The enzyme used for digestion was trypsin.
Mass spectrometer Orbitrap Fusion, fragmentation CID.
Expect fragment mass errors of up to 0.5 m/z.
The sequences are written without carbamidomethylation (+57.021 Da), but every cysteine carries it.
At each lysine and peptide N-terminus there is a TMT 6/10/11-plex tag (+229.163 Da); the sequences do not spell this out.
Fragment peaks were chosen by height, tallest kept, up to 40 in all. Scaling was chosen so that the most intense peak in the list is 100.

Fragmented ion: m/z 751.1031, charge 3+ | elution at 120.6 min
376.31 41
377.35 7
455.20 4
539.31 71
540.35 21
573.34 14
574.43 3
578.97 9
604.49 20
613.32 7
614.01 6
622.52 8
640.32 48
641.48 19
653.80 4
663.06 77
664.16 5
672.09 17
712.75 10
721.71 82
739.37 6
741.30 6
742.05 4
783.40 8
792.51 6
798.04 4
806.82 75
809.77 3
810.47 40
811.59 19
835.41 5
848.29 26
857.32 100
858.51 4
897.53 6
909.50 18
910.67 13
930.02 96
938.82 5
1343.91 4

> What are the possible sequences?
1. TLEPINTGTSVVGITYK (high, 99%)

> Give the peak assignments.
y1: 376.31
y2: 539.31
y3: 640.32
y5: 810.47
y6: 909.50
y6 2+: 455.20
b3: 573.34
b5: 783.40
b6: 897.53
b9 2+: 578.97
b10 2+: 622.52
b11 2+: 672.09
b12 2+: 721.71
b14 2+: 806.82
b15 2+: 857.32
y5-H2O: 792.51
b10-H2O 2+: 613.32
b11-H2O 2+: 663.06
y2 isotope: 540.35
b3 isotope: 574.43
y3 isotope: 641.48
y5 isotope: 811.59

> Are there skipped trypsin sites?
No missed sites.

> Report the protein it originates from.
Proteasome subunit beta (PAPYR_6071, A0ABQ8UJX6), residues 8 to 24.

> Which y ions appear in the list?
y1, y2, y3, y5 and y6.

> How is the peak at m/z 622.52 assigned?
Peak m/z 622.52 -> b10 2+: the first 10 residues (TLEPINTGTS), charge 2+.